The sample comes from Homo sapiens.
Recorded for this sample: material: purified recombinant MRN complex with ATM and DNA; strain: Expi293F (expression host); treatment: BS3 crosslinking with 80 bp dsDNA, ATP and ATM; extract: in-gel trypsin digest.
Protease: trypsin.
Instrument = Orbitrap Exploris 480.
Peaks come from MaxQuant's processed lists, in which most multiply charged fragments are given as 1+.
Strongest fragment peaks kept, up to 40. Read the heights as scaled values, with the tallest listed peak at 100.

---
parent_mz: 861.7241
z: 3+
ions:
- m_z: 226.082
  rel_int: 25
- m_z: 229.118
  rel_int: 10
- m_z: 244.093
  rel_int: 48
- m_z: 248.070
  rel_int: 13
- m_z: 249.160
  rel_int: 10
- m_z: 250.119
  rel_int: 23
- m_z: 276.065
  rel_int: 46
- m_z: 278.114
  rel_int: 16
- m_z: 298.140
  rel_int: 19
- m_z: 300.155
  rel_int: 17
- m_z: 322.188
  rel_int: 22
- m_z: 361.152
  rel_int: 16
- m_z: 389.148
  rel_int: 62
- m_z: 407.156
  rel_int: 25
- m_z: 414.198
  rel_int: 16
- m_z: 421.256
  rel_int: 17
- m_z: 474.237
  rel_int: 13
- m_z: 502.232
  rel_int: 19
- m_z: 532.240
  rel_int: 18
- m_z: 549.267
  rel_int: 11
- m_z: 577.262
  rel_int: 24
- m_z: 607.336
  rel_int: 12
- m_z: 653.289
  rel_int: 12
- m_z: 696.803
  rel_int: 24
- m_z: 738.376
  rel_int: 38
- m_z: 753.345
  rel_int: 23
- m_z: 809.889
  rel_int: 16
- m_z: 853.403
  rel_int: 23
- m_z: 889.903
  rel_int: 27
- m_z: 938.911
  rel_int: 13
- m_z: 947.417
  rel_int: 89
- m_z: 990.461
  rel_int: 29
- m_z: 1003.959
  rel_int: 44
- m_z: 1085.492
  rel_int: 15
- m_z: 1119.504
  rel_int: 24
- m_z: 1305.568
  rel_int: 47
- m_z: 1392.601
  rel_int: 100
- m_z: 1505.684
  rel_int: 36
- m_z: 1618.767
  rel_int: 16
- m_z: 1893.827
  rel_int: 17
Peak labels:
226.082 → int(EN-H2O)
229.118 → int(VE)
244.093 → int(EN)
248.070 → int(N[Deamidated]C[Carbamidomethyl]-CO)
250.119 → int(NY-CO)
276.065 → int(N[Deamidated]C[Carbamidomethyl])
278.114 → int(NY)
300.155 → b3+
322.188 → y2+
389.148 → int(IN[Deamidated]C[Carbamidomethyl])
407.156 → int(ENY)
414.198 → b4+
421.256 → y3+
474.237 → int(C[Carbamidomethyl]LLS)
502.232 → int(IN[Deamidated]C[Carbamidomethyl]L)
549.267 → a5+
577.262 → b5+
607.336 → y4+
653.289 → y10++
696.803 → y11++
738.376 → y5+
753.345 → y12++
809.889 → y13++
853.403 → y6+
889.903 → y14++
938.911 → y15-NH3++
947.417 → y15++
990.461 → y7+
1003.959 → y16++
1085.492 → y17++
1119.504 → y8+
1305.568 → y10+
1392.601 → y11+
1505.684 → y12+
1618.767 → y13+
1893.827 → y15+
Ranking:
- AVENYIN[Deamidated]C[Carbamidomethyl]LLSGEEHDMWVFR (prob. 99%)
Mods: deamidation on N7 and carbamidomethylation on C8
Formula: C114H167N29O36S2
Monoisotopic mass: 2582.1570 Da
Precursor error: -2.5 ppm
Share of listed intensity explained: 94%
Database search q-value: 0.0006
Protein match: Serine-protein kinase ATM (ATM, Q13315)